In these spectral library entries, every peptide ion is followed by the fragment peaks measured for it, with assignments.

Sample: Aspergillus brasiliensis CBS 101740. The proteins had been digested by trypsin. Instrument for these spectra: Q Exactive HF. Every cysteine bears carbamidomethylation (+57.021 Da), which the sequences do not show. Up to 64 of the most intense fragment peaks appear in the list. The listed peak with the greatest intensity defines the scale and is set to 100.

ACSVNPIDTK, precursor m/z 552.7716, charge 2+
78.022 14
84.081 39 imm K-NH3
86.097 31 imm L/I
89.071 95
96.268 17
97.690 15
101.072 17
110.072 17
115.087 41
129.102 60 y_1-H2O
130.086 21 y_1-NH3
133.855 18
136.076 31
147.112 36 y_1
150.243 16
157.062 18
204.080 44 a_2
215.048 65
228.097 26
232.074 70 b_2
248.160 44 y_2
263.764 14
301.096 26 b_3-H2O
310.175 35
326.170 35 PID internal
363.186 33 y_3
423.112 17
534.769 27
573.321 100 y_5
687.364 53 y_6
786.436 19 y_7
873.469 83 y_8
873.632 20
Confidence: very high